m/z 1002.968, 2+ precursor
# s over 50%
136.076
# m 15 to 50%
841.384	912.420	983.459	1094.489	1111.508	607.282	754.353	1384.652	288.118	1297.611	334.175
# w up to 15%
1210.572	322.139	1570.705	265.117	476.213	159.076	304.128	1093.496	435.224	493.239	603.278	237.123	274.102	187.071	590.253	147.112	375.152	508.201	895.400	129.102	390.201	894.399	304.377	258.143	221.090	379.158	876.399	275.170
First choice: LGYTGESSVQAASFNW[+31.9898]QK - 90%
Formula: C88H129N23O31
Monoisotopic mass: 2003.9225 Da
Matched intensity: 98%
Bond coverage: 14 of 17
Residues whose order the peaks leave open: L1-Y3, G5-E6
Fragment assignments: 129.102 y1-H2O; 136.076 Y immonium; 147.112 y1; 159.076 int. TG; 187.071 int. GE; 221.090 int. GY; 237.123 int. YT-CO; 258.143 y2-NH3; 265.117 int. YT; 274.102 int. GES; 275.170 y2; 288.118 int. TGE; 304.128 int. GYT-H2O; 322.139 int. GYT; 334.175 b3; 375.152 int. TGES; 379.158 int. GYTG; 435.224 b4; 476.213 y3-NH3; 493.239 y3; 590.253 y4-NH3; 603.278 b6-H2O; 607.282 y4; 754.353 y5; 841.384 y6; 876.399 b9-H2O; 894.399 y7-H2O; 895.400 y7-NH3; 912.420 y7; 983.459 y8; 1093.496 b11; 1094.489 y9-NH3; 1111.508 y9; 1210.572 y10; 1297.611 y11; 1384.652 y12; 1570.705 y14

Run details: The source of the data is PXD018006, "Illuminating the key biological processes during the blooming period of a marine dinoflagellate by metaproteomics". The sample under study is from Prorocentrum donghaiense. Sample conditions: material: cells (field phytoplankton); setting: coastal sea, dinoflagellate bloom area; extract: tryptic peptides, high-pH reversed-phase fraction. Digestion: trypsin. Setup: Q Exactive HF, HCD.